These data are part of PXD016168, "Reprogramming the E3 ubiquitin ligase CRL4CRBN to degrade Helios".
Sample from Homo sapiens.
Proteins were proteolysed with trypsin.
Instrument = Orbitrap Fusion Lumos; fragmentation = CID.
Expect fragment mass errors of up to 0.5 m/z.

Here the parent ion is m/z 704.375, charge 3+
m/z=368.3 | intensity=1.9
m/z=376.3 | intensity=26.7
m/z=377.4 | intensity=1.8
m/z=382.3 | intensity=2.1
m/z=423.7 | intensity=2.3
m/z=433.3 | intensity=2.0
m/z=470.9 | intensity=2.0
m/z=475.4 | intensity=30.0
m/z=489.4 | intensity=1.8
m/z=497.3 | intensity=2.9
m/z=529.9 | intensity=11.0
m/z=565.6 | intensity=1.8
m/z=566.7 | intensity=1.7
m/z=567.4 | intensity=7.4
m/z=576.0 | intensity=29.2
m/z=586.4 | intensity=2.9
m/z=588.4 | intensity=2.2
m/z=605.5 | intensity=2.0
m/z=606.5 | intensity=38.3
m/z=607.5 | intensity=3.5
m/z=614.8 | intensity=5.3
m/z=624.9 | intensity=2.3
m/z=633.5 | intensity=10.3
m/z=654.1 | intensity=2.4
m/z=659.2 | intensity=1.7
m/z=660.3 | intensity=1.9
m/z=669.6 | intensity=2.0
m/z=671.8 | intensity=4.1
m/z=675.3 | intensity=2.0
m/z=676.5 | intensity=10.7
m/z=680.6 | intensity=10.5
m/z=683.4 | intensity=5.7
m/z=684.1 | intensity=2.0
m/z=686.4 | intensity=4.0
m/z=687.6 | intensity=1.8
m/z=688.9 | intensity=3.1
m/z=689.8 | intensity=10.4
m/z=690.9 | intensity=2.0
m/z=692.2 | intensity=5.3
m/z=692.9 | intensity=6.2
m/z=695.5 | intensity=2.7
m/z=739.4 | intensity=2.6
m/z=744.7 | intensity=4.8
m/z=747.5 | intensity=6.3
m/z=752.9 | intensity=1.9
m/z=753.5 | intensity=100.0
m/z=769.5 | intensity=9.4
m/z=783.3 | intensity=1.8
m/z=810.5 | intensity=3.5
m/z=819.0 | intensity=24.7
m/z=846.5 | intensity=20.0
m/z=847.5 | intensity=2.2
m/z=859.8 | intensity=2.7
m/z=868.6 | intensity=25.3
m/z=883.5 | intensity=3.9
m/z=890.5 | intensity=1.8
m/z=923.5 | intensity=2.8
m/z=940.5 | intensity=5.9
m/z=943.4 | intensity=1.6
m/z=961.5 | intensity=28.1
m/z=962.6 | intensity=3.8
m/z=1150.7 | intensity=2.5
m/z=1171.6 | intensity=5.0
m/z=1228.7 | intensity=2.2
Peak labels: b12++ 753.5 | y3 606.5 | y2 475.4 | y8++ 576.0 | b7 961.5 | y1 376.3 | b14++ 868.6 | b13++ 819.0 | b6 846.5 | b8++ 529.9 | b4 676.5 | y9++ 633.5 | y4 769.5 | b5 747.5 | y6 940.5 | b9 1171.6 | y5 883.5 | b7 iso1 962.6 | y3 iso1 607.5 | b9++ 586.4 | y8 1150.7 | y3-H2O 588.4 | b10 1228.7 | y6++ 470.9 | y1 iso1 377.4
Rank 1: (+229.16)-TSEEAVDPLGNYMVK(+229.16)
Probability: 99%
Intensity explained: 76% | Bonds covered: 11 of 14 | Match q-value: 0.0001 | Protein match: Sperm-associated antigen 5 (SPAG5, Q96R06) | Species: Homo sapiens | Observed mass: 2110.103 Da